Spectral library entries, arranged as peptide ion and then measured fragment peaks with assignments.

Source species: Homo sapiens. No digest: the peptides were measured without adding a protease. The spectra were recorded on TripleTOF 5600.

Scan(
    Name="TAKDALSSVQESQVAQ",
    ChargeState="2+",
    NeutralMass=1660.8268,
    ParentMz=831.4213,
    masses=np.array([129.102,130.050,147.077,201.086,216.096,218.113,228.136,258.109,315.169,317.183,327.132,345.141,416.212,428.244,444.212,455.193,487.251,531.246,572.260,600.338,687.362,687.381,774.405,855.465,873.458,873.478,1001.531,1001.553,1130.545,1130.585,1327.636,1345.656,1345.680,1345.700,1444.685,1444.712,1444.750,1444.784,1661.818,1661.846]),
    heights=np.array([0.260,0.341,0.695,0.273,0.374,1.000,0.219,0.284,0.409,0.180,0.344,0.244,0.370,0.203,0.239,0.199,0.333,0.176,0.190,0.659,0.294,0.339,0.244,0.266,0.420,0.336,0.317,0.215,0.306,0.271,0.206,0.325,0.219,0.210,0.197,0.616,0.393,0.255,0.512,0.323]),
    label=["","y(1)-NH3","y(1)","y(2)-NH3","internal SQ","y(2)","internal VQ","internal QE","internal AKD","y(3)","internal QES-H2O","internal QES","b(4)","","internal SVQE","","b(5)","","","b(6)","b(7)","","b(8)","b(9)-H2O","b(9)","","b(10)","","","b(11)","b(13)-H2O","b(13)","","","","b(14)","","","",""]
)
Assignment confidence: secure

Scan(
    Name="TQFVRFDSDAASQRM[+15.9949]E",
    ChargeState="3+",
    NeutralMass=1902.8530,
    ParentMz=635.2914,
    masses=np.array([120.083,195.075,230.113,237.154,377.180,451.198,515.260,579.258,602.289,665.329,665.347,666.289,673.323,673.354,720.338,737.325,744.363,808.362,829.385,838.402,867.354,867.402,894.435,894.457,938.444,1096.501,1096.518,1096.538,1149.536,1167.546,1167.582,1463.637,1527.683,1527.728,1610.769,1674.758,1721.811,1885.834,1902.742,1902.870]),
    heights=np.array([0.060,0.115,0.395,0.141,0.069,0.089,0.093,0.125,0.299,0.062,0.111,0.533,0.172,0.100,0.064,0.298,0.183,0.109,0.063,0.147,0.064,0.297,0.071,0.063,0.090,0.322,0.175,0.120,0.060,0.246,0.081,0.083,0.152,0.095,0.522,1.000,0.070,0.150,0.062,0.376]),
    label=["imm(F)","","b(2)","","b(3)","y(3)","y(4)-CH4SO","y(4)","y(5)-CH4SO","","","y(5)","y(6)-CH4SO","","","y(6)","y(7)-CH4SO","y(7)","","","","","","b(7)","","b(9)","","","b(10)-H2O","b(10)","","","y(13)","","","y(14)","","","",""]
)
Assignment confidence: secure